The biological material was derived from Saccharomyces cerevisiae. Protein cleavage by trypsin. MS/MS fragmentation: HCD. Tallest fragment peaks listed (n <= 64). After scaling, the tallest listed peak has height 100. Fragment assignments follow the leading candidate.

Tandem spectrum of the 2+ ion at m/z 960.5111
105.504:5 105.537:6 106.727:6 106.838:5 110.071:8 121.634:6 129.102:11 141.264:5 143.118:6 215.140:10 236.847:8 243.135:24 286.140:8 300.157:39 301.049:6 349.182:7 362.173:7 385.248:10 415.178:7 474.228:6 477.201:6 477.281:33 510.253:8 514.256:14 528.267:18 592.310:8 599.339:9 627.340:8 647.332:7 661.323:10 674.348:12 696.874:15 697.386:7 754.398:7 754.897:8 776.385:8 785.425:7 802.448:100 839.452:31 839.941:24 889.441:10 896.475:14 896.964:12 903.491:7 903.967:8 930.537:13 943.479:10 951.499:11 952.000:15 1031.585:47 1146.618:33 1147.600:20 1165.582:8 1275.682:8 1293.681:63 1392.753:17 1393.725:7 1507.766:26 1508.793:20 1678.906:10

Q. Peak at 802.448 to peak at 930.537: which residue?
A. The spacing comes out at 128.089. That corresponds to lysine (K), residue mass 128.095.

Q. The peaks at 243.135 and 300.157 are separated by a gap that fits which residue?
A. With a residue mass of 57.021, glycine (G) matches the gap of 57.022.

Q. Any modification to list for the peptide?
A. No, none.

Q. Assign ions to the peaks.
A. y4 = 477.281 | y5 +D = 592.310 | y7 +PL = 802.448 | y8 +K = 930.537 | y9 +T = 1031.585 | y10 +D = 1146.618 | y11 +F = 1293.681 | y11++ = 647.332 | y12 +V = 1392.753 | y12++ = 696.874 | y13 +D = 1507.766 | y13++ = 754.398 | y15++ +GI = 839.452 | y16++ +E = 903.967 | b2 +LE = 243.135 | b3 +G = 300.157 | b5 +ID = 528.267 | b6 +V = 627.340 | b8 +FD = 889.441 | y1-H2O = 129.102 | y7-NH3 = 785.425 | y11-H2O = 1275.682 | b5-H2O = 510.253 | a2 = 215.140 | a6 = 599.339 | parent-H2O++ = 951.499 | parent-NH3++ = 952.000 | int. GID = 286.140 | int. DVF = 362.173 | int. DVFD = 477.201 | y13++ isotope = 754.897

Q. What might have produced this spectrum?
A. LEGIDVFDTKPLDSSRK - near certain, 99%

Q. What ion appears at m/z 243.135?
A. m/z 243.135: b2, the first 2 residues (LE), charge 1+.

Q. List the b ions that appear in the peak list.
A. b2, b3, b5, b6 and b8.